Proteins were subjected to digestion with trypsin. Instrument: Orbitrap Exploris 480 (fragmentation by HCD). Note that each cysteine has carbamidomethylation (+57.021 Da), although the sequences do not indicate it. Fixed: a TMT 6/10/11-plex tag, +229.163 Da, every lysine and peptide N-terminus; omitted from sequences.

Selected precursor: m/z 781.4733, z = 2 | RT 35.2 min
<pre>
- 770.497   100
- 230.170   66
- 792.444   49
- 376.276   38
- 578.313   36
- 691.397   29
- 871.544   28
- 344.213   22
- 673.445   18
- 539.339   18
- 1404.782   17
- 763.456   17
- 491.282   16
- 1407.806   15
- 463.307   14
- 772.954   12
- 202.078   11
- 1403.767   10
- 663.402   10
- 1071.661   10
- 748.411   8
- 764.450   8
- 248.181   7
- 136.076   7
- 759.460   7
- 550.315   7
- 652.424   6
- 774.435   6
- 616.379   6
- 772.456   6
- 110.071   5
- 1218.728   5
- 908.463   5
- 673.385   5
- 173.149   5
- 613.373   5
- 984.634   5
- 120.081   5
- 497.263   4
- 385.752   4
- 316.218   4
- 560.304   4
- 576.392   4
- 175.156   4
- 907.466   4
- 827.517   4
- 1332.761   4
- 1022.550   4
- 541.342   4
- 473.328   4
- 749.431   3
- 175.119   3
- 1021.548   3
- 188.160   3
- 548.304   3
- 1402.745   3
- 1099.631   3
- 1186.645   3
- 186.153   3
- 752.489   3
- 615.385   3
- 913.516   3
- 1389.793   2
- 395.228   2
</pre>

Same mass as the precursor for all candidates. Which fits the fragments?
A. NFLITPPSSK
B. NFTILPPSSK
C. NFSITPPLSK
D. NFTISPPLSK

C, which is NFSITPPLSK. b and y ion matches: 8 for A, 8 for B, 16 for C and 13 for D.

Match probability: 99%
Fragment matches: 376.276 (y(1)); 463.307 (y(2)); 576.392 (y(3)); 673.445 (y(4)); 770.497 (y(5)); 385.752 (y(5)²⁺); 871.544 (y(6)); 984.634 (y(7)); 1071.661 (y(8)); 1218.728 (y(9)); 344.213 (b(1)); 491.282 (b(2)); 578.313 (b(3)); 691.397 (b(4)); 792.444 (b(5)); 1099.631 (b(8)); 752.489 (y(5)-H2O); 560.304 (b(3)-H2O); 673.385 (b(4)-H2O); 774.435 (b(5)-H2O); 316.218 (a(1)); 550.315 (a(3)); 663.402 (a(4)); 764.450 (a(5)); 772.954 (precursor-NH3²⁺); 395.228 (internal PPLS); 120.081 (Imm-F); 230.170 (cleaved tag)